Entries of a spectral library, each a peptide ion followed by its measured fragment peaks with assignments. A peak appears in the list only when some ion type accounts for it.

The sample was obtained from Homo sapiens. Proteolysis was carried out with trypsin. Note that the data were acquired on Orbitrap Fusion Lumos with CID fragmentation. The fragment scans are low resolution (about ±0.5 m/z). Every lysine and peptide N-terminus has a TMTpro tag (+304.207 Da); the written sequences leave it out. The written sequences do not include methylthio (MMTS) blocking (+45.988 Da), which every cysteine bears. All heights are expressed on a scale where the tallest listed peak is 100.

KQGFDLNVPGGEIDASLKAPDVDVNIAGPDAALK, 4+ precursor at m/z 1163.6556
(756.10,100) b8^2+
(706.43,83) y4
(975.56,77) y7
(1046.55,69) y8
(1510.83,59) b8
(1363.61,52) b32^3+
(918.52,48) y6
(1047.83,47) y26^3+
(1571.37,47) y26^2+
(1245.74,45) b28^3+
(592.93,42) b5^2+
(1202.95,34) b26^3+
(1040.36,26) b14^2+
(1287.09,25) y20^2+
(1511.80,24) b8 M+1
(982.81,23) b13^2+
(635.42,22) y3
(919.48,21) y6 M+1
(1747.05,21) b25^2+
(976.44,21) y7 M+1
(451.35,21) y1
(1344.81,20) y21^2+
(707.31,19) y4 M+1
(1391.68,19) b18^2+
(1119.33,18) b16^2+ or y28^3+
(1251.76,17) y19^2+
(1401.21,16) y22^2+ or b33^3+
(564.30,16) y2
(900.53,16) y6-18
(1690.08,15) b24^2+
(1175.74,14) b17^2+
(1055.66,13) b22^3+
(1427.15,13) b19^2+
(1372.67,13) y11
(1273.71,12) y10
(1274.65,10) y10 M+1
(1586.90,9) y13
(1839.42,9) b27^2+
Estimated confidence: 99%